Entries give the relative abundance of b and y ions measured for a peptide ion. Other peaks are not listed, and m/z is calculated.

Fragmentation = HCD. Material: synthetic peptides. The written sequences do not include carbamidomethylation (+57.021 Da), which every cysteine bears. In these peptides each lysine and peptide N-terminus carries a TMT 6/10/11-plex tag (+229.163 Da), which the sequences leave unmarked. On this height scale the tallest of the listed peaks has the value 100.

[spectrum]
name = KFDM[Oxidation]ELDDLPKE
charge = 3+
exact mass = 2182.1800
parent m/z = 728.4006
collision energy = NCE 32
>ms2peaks
[425.265, 100] b3++
[602.371, 95] y3
[715.455, 42] y4
[734.873, 33] b8++
[830.482, 17] y5
[563.304, 14] b5++
[945.509, 14] y6
[301.689, 12] y3++
[677.360, 12] b7++
[505.318, 7] y2
[619.846, 7] b6++
[791.415, 7] b9++
[294.218, 5] b1++
[849.523, 5] b3
[367.752, 4] b2++
[587.428, 4] b1
[1058.593, 4] y7
[498.783, 3] b4++
[1187.636, 2] y8
[1334.671, 2] y9
[148.060, 1] y1
[358.231, 1] y4++
[734.497, 1] b2

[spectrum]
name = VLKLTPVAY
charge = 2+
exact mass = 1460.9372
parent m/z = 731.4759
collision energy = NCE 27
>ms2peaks
[640.939, 100] b8++
[605.420, 93] b7++
[507.360, 60] b5++
[1013.712, 31] b5
[449.239, 22] y4
[456.836, 9] b4++
[912.665, 9] b4
[1133.713, 8] y8
[329.239, 7] b1
[550.287, 4] y5
[799.581, 4] b3
[1020.629, 4] y7
[253.118, 3] y2
[442.323, 3] b2
[1209.833, 2] b7

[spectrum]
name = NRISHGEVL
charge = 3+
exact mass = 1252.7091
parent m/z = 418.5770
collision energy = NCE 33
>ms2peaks
[512.280, 100] b7++
[447.759, 21] b6++
[132.102, 10] y1
[419.248, 8] b5++
[561.815, 6] b8++
[231.170, 3] y2
[350.719, 1] b4++

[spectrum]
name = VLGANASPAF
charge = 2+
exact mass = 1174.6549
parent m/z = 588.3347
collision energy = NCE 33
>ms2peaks
[334.176, 100] y3
[842.493, 55] b7
[684.424, 47] b5
[755.461, 39] b6
[570.381, 28] b4
[329.239, 24] b1
[237.123, 23] y2
[499.344, 21] b3
[442.323, 20] b2
[166.086, 11] y1
[421.208, 5] y4

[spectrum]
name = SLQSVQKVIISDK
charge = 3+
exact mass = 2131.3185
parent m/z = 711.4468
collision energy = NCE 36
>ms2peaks
[664.919, 100] b8++
[376.276, 93] y1
[615.385, 85] b7++
[721.461, 84] b9++
[691.419, 63] y4
[879.032, 61] b12++
[804.503, 57] y5
[578.335, 56] y3
[778.003, 43] b10++
[317.202, 28] b1
[903.571, 28] y6
[558.345, 27] b3
[744.445, 25] b5
[645.377, 24] b4
[787.998, 23] y10++
[852.027, 22] y11++
[694.948, 21] y8++
[430.286, 20] b2
[908.569, 19] y12++
[872.504, 17] b6
[630.918, 15] y7++
[491.303, 14] y2
[821.519, 12] b11++
[1260.829, 5] y7
[1328.830, 5] b8
[1229.762, 4] b7
[1388.888, 4] y8
[1441.914, 4] b9
[1554.998, 3] b10
[1487.956, 1] y9

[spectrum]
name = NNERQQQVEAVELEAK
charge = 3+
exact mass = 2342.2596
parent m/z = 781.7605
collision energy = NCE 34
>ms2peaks
[678.347, 100] b9++
[713.865, 89] b10++
[827.921, 75] b12++
[447.313, 65] y2
[763.400, 61] b11++
[576.355, 55] y3
[818.482, 51] y5
[689.440, 50] y4
[376.276, 41] y1
[564.291, 37] b7++
[613.826, 25] b8++
[948.984, 22] b14++
[884.463, 17] b13++
[917.551, 17] y6
[988.588, 17] y7
[587.299, 13] b3
[1117.630, 12] y8
[372.204, 10] b4++
[500.262, 10] b6++
[878.991, 8] y13++
[984.503, 8] b15++
[344.213, 7] b1
[436.233, 6] b5++
[458.256, 5] b2
[1000.534, 5] y15++
[743.400, 3] b4
[871.458, 3] b5
[999.517, 3] b6
[1127.575, 3] b7
[1216.699, 3] y9
[1226.644, 3] b8
[1355.687, 3] b9
[345.223, 2] y4++
[559.319, 2] y8++
[943.513, 2] y14++
[1426.724, 2] b10
[409.745, 1] y5++

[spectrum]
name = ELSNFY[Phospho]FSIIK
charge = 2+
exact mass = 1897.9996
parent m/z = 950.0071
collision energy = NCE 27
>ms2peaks
[376.276, 100] y1
[472.297, 48] b2
[489.360, 37] y2
[359.213, 35] b1
[1523.739, 26] b10
[559.329, 25] b3
[1079.574, 22] y6
[1427.717, 22] y9
[673.372, 19] b4
[820.440, 18] b5
[1226.642, 18] y7
[1540.801, 16] y10
[836.544, 12] y5
[1340.685, 11] y8
[602.444, 10] y3
[689.476, 10] y4
[1210.538, 10] b7

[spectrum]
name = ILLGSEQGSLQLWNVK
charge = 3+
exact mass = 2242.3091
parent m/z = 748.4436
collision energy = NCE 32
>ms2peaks
[376.276, 100] y1
[775.466, 91] y4
[589.387, 80] y3
[888.550, 40] y5
[475.344, 35] y2
[842.518, 32] b6
[1114.631, 29] b9
[343.254, 26] b1
[970.577, 20] b7
[456.338, 19] b2
[569.422, 19] b3
[713.476, 17] b5
[1016.609, 17] y6
[1227.715, 15] b10
[1355.773, 13] b11
[626.444, 12] b4
[1027.599, 9] b8
[894.496, 6] y14++
[1468.857, 4] b12

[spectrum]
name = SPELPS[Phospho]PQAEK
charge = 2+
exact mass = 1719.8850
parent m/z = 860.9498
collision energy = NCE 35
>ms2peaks
[543.298, 100] b3
[801.467, 83] y5
[317.202, 79] b1
[656.382, 79] b4
[376.276, 57] y1
[576.355, 32] y3
[505.318, 22] y2
[704.414, 10] y4
[401.237, 4] y5++
[1065.518, 4] y7
[753.434, 2] b5

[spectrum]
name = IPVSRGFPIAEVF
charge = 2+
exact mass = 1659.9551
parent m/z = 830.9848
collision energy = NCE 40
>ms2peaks
[1318.715, 100] y12
[343.254, 92] b1
[698.911, 43] b11++
[634.390, 23] b10++
[542.329, 15] b8++
[598.871, 15] b9++
[166.086, 14] y1
[265.155, 11] y2
[539.375, 10] b3
[493.803, 7] b7++
[675.371, 6] y6
[1396.815, 6] b11
[420.269, 5] b6++
[748.445, 5] b12++
[1122.594, 5] y10
[626.407, 4] b4
[986.598, 3] b7
[1035.562, 3] y9
[839.530, 2] b6
[1083.651, 2] b8
[1196.735, 2] b9
[1221.663, 2] y11
[1267.772, 2] b10